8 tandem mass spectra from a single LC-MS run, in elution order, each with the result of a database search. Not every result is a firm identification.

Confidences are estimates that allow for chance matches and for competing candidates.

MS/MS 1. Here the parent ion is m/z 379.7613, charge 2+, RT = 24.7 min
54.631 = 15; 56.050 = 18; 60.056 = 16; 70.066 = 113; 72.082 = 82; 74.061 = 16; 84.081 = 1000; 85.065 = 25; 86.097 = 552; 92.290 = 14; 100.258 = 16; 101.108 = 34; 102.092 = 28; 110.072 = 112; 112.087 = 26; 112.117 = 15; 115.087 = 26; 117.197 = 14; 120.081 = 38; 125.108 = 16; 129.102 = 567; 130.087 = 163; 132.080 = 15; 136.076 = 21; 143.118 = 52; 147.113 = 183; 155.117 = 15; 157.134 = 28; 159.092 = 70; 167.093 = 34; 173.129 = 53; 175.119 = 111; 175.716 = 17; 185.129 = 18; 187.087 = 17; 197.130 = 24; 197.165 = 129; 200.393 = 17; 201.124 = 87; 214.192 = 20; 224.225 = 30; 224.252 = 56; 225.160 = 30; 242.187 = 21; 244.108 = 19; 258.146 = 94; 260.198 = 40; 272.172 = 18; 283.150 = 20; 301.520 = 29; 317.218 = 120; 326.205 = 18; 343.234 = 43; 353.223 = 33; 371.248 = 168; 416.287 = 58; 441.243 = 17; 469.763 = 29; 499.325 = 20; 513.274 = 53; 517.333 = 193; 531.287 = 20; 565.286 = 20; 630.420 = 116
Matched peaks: 72.082 immonium V; 74.061 immonium T; 84.081 immonium K-NH3; 86.097 immonium L/I; 101.108 a(1); 129.102 y(1)-H2O; 130.087 y(1)-NH3; 147.113 y(1); 214.192 a(2); 225.160 b(2)-NH3; 242.187 b(2); 258.146 int TVG; 260.198 y(2); 317.218 y(3); 326.205 b(3)-NH3; 343.234 b(3); 371.248 precursor-NH3++; 416.287 y(4); 499.325 b(5); 517.333 y(5); 630.420 y(6)
Ranking: {"KITVGIK": 0.99}
Molecular formula: C35H67N9O9
Calculated monoisotopic mass: 757.5062 Da
Protein's organism: Streptomyces peucetius
Order taken from the database: none

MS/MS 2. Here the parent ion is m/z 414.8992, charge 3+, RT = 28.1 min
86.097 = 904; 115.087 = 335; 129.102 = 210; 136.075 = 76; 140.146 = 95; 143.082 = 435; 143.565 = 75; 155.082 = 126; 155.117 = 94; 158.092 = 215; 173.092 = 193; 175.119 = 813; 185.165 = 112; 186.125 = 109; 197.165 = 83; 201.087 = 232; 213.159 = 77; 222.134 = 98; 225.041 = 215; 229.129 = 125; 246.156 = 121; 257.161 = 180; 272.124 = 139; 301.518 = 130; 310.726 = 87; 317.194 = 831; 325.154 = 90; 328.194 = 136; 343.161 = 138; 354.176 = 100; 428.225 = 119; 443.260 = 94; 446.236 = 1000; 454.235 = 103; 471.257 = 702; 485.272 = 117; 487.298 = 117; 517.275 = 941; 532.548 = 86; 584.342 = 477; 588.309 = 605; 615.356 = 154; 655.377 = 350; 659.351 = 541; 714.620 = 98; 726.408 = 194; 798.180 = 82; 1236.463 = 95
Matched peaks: 86.097 immonium L/I; 115.087 int AA-CO; 143.082 int AA; 158.092 y(1)-NH3; 173.092 int AE-CO; 175.119 y(1); 185.165 int VI-CO; 201.087 int AE; 213.159 int VI; 229.129 y(2)-NH3; 246.156 y(2); 257.161 b(2); 272.124 int AAE; 317.194 y(3); 328.194 b(6)++; 343.161 int QDV; 354.176 b(3)-H2O; 428.225 y(4)-H2O; 443.260 a(4); 446.236 y(4); 454.235 b(4)-NH3; 471.257 b(4); 517.275 y(5); 584.342 b(5); 588.309 y(6); 655.377 b(6); 659.351 y(7); 726.408 b(7)
Ranking: {"KQDVIAAAEAAR": 0.99}
Molecular formula: C52H91N17O18
Calculated monoisotopic mass: 1241.6728 Da
Order taken from the database: K1-Q2, D3-V4

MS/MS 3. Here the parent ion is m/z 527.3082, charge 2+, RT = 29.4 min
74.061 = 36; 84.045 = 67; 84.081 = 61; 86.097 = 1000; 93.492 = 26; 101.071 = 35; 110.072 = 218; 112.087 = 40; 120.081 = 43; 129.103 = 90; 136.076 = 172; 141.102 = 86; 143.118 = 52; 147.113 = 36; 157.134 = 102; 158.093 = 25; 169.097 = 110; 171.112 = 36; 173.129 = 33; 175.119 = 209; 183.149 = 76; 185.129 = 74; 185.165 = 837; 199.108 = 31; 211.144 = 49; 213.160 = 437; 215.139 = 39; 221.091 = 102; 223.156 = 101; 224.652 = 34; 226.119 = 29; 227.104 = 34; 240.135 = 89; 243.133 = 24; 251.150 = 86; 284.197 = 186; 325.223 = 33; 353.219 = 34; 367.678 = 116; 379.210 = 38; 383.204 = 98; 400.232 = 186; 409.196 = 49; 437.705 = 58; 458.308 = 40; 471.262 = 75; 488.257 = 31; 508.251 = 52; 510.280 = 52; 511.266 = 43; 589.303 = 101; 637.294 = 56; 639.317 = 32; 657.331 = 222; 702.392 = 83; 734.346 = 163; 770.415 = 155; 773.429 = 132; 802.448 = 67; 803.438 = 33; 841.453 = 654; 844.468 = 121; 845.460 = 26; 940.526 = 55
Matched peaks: 84.045 immonium E-H2O; 86.097 immonium L/I; 101.071 immonium Q; 112.087 immonium R-NH3; 143.118 int VA-CO; 157.134 int AL-CO; 158.093 y(1)-NH3; 171.112 int VA; 175.119 y(1); 185.129 int AL; 185.165 a(2); 213.160 b(2); 215.139 int LE-CO; 226.119 int QP; 243.133 int LE; 284.197 b(3); 383.204 y(3)-NH3; 400.232 y(3); 510.280 y(4)-H2O; 511.266 y(4)-NH3; 639.317 y(5)-H2O; 657.331 y(5); 770.415 y(6); 841.453 y(7); 940.526 y(8)
Ranking: {"IVALEQPQR": 0.99}
Molecular formula: C46H80N14O14
Calculated monoisotopic mass: 1052.5978 Da
Order taken from the database: E5-Q6, P7-Q8
Apparently also in the isolation window: YGTPEEFGR (2+, m/z 528.25): 221.091 b(2); 379.210 y(3); 508.251 y(4); 637.294 y(5); 734.346 y(6)

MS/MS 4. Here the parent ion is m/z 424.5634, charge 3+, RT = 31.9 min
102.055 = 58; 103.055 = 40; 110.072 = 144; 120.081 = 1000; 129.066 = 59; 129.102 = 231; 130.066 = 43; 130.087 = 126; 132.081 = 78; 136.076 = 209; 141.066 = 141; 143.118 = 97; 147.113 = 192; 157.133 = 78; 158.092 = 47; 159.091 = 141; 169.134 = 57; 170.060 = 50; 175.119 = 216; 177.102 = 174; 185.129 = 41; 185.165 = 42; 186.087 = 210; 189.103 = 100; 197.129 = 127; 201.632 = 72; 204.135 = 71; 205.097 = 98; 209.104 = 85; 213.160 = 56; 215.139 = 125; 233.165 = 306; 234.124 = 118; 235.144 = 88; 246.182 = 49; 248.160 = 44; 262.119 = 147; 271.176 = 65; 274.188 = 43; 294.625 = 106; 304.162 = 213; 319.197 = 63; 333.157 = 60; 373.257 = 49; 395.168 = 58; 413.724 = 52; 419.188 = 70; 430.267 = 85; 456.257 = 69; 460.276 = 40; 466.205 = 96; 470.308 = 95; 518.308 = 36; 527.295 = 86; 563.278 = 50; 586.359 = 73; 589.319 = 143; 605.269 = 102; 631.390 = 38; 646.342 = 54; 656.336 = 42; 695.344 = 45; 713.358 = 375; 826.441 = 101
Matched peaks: 102.055 immonium E; 110.072 immonium H; 120.081 immonium F; 129.102 y(1)-H2O; 130.087 y(1)-NH3; 147.113 y(1); 186.087 int GGA; 233.165 a(2); 248.160 y(2); 262.119 int FGG; 319.197 y(3); 333.157 int FGGA; 395.168 int GEAH; 413.724 y(8)++; 456.257 y(4); 527.295 y(5); 656.336 y(6); 695.344 y(7)-H2O; 713.358 y(7); 826.441 y(8)
Ranking: {"IFGGALGEAHATK": 0.99}
Molecular formula: C57H90N16O17
Calculated monoisotopic mass: 1270.6670 Da
Order taken from the database: I1-A5

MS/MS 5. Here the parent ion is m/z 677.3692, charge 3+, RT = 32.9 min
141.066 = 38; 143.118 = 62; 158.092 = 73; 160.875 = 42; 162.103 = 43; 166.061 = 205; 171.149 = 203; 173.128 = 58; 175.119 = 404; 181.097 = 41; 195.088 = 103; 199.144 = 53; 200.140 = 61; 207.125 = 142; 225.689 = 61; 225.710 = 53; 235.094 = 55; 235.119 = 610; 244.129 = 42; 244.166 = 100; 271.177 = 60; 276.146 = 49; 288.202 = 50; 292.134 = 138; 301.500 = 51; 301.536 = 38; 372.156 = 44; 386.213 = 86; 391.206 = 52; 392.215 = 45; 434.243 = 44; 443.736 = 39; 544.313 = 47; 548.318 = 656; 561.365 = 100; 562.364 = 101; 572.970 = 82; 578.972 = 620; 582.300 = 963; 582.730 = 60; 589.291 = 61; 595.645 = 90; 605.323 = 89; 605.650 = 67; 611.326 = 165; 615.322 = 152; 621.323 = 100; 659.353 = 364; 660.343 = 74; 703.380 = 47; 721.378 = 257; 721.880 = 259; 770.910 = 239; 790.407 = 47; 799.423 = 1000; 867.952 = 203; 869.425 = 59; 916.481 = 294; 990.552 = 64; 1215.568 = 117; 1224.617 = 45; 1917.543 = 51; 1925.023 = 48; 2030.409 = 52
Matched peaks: 158.092 y(1)-NH3; 171.149 a(2); 175.119 y(1); 199.144 b(2); 244.129 int GVS; 386.213 y(6)++; 391.206 int VPHG; 578.972 y(17)+++; 611.326 y(18)+++; 615.322 y(5); 621.323 y(12)++; 721.378 y(14)++; 721.880 y(14)++ isotope; 770.910 y(15)++; 790.407 y(16)-H2O++; 799.423 y(16)++; 867.952 y(17)++; 869.425 y(7)-NH3; 916.481 y(18)++; 1224.617 y(12)-NH3
Ranking: {"VVPHGVSLGLGGADRPSQQR": 0.99}
Molecular formula: C86H144N30O27
Calculated monoisotopic mass: 2029.0817 Da
Order taken from the database: S7-L8, G9-D14, P16-Q19

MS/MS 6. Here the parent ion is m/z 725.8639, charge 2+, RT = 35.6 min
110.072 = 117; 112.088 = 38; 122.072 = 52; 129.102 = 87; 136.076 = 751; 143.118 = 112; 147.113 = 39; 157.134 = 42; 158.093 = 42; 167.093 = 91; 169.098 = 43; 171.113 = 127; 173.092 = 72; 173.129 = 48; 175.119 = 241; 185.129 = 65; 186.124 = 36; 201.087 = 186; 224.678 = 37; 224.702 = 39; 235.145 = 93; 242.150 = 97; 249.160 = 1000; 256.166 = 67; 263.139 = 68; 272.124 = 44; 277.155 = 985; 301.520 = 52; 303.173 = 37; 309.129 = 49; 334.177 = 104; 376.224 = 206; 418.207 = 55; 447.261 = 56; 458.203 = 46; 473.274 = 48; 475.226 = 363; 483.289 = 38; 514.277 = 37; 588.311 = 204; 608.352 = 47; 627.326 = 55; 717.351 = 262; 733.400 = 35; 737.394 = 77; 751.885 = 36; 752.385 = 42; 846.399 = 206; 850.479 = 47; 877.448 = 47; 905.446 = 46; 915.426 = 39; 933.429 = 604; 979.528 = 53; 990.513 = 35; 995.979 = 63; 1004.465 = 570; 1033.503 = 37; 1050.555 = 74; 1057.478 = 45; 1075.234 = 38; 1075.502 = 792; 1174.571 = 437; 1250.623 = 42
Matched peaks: 112.088 immonium R-NH3; 136.076 immonium Y; 143.118 int VA-CO; 158.093 y(1)-NH3; 171.113 int VA; 175.119 y(1); 235.145 int YV-CO; 242.150 int VAA; 249.160 a(2); 263.139 int YV; 277.155 b(2); 334.177 int YVA; 376.224 b(3); 418.207 y(4); 447.261 b(4); 458.203 y(5)-NH3; 475.226 y(5); 588.311 y(6); 717.351 y(7); 846.399 y(8); 915.426 y(9)-H2O; 933.429 y(9); 1004.465 y(10); 1075.502 y(11); 1174.571 y(12)
Ranking: {"LYVAASEEIGGGER": 0.99}
Molecular formula: C62H99N17O23
Calculated monoisotopic mass: 1449.7100 Da
Protein's organism: Streptomyces peucetius
Order taken from the database: L1-Y2, G11-E13

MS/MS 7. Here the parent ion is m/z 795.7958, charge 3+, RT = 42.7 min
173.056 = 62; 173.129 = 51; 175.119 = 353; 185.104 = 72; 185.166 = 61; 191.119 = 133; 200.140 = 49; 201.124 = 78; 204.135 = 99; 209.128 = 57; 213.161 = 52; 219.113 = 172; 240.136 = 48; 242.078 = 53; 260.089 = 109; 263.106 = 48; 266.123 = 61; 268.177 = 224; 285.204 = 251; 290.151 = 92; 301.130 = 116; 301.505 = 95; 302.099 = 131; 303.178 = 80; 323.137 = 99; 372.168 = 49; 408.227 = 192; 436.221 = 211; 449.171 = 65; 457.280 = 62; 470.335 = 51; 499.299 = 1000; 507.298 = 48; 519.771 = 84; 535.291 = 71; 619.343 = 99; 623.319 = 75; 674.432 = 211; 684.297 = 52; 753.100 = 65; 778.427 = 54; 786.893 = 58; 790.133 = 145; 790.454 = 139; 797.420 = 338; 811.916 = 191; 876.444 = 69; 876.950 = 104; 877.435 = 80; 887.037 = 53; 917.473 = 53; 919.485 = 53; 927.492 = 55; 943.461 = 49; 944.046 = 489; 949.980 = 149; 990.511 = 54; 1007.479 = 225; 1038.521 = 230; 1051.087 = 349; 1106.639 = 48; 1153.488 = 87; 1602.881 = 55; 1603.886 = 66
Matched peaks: 173.056 int DG; 173.129 int SI-CO; 175.119 y(1); 185.166 int IV-CO; 201.124 int SI; 213.161 int IV; 268.177 b(2)-NH3; 285.204 b(2); 302.099 int EDG; 499.299 y(5); 519.771 y(10)++; 674.432 b(12)++; 753.100 y(21)+++; 944.046 b(17)++; 1038.521 y(10); 1051.087 y(20)++
Ranking: {"KRPLLQSIVVGRPPTEDGPLGR": 0.60}

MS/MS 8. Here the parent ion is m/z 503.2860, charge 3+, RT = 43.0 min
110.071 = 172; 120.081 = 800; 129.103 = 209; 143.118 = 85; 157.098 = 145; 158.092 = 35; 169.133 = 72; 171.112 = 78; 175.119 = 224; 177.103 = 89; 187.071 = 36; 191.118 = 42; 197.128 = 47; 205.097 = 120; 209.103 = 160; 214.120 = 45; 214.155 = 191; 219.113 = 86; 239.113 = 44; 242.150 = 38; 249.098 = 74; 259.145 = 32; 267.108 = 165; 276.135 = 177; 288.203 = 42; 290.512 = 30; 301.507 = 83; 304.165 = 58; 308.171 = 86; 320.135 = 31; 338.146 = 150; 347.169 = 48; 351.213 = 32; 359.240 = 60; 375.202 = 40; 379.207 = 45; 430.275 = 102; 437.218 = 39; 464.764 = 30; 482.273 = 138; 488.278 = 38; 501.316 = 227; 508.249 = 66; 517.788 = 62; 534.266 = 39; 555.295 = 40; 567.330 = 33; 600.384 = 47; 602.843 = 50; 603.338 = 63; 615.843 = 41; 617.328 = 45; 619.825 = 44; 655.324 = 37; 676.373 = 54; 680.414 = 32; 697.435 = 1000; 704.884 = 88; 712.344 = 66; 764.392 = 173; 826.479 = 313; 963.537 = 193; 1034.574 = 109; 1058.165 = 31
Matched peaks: 110.071 immonium H; 120.081 immonium F; 129.103 a(2); 143.118 int AV-CO; 157.098 b(2); 158.092 y(1)-NH3; 169.133 int PV-CO; 171.112 int AV; 175.119 y(1); 177.103 int GF-CO; 191.118 int FA-CO; 197.128 int PV; 205.097 int GF; 209.103 int AH; 214.120 int AAA; 219.113 int FA; 239.113 int HE-CO; 242.150 int AVA; 249.098 int HE-H2O; 267.108 int HE; 276.135 int GFA; 288.203 y(2); 304.165 b(3); 308.171 int VAH; 320.135 int AHE-H2O; 338.146 int AHE; 359.240 y(3); 375.202 b(4); 379.207 int AVAH; 430.275 y(4); 482.273 y(9)++; 501.316 y(5); 517.788 y(10)++; 567.330 y(11)++; 600.384 y(6); 602.843 y(12)++; 676.373 y(13)++; 680.414 y(7)-NH3; 697.435 y(7); 704.884 y(14)++; 826.479 y(8); 963.537 y(9); 1034.574 y(10)
Ranking: {"VGFAVAHEPVAAALR": 0.99}
Molecular formula: C69H110N20O18
Calculated monoisotopic mass: 1506.8307 Da
Protein's organism: Streptomyces peucetius
Order taken from the database: none

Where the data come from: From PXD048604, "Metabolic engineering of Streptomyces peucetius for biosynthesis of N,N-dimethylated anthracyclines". Sample organism: Streptomyces peucetius subsp. caesius. Biomass lysed in SDS buffer, chloroform-methanol precipitation, RapiGest, DTT/iodoacetamide, trypsin digestion, StageTip C18 desalting; nanoLC (HSS T3 C18) on Q Exactive HF, positive DDA, MaxQuant LFQ. Protein digestion was performed with trypsin. Fragment spectra were generated by HCD and measured on Q Exactive HF.